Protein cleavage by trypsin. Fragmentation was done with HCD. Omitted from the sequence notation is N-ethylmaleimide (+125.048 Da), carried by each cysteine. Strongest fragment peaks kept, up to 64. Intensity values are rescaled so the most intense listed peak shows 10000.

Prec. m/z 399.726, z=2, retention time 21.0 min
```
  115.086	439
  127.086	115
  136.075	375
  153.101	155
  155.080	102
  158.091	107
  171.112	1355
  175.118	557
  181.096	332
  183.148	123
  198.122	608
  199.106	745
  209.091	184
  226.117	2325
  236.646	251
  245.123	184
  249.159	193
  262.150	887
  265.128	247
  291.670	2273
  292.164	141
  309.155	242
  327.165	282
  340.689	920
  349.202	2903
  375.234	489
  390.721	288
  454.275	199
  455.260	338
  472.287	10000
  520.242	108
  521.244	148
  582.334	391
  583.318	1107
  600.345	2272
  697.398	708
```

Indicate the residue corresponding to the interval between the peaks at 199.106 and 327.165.
Gap: 128.059 | Match: glutamine (Q) | Residue mass: 128.059

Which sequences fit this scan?
TPQPLSR (prob. 99%)

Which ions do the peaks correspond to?
175.12 y1 | 262.15 y2 | 375.23 y3 | 472.29 y4 | 236.65 y4²⁺ | 600.35 y5 | 697.40 y6 | 349.20 y6²⁺ | 199.11 b2 | 327.17 b3 | 158.09 y1-NH3 | 245.12 y2-NH3 | 454.28 y4-H2O | 455.26 y4-NH3 | 582.33 y5-H2O | 583.32 y5-NH3 | 291.67 y5-H2O²⁺ | 292.16 y5-NH3²⁺ | 340.69 y6-NH3²⁺ | 181.10 b2-H2O | 309.16 b3-H2O | 171.11 a2 | 390.72 prec-H2O²⁺ | 198.12 PQ-CO internal | 226.12 PQ internal

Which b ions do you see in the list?
b2 and b3.

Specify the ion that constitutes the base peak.
m/z 472.287 = y4; the last 4 residues (PLSR), charge 1+.

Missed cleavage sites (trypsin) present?
Zero.

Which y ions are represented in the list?
y1, y2, y3, y4, y5 and y6.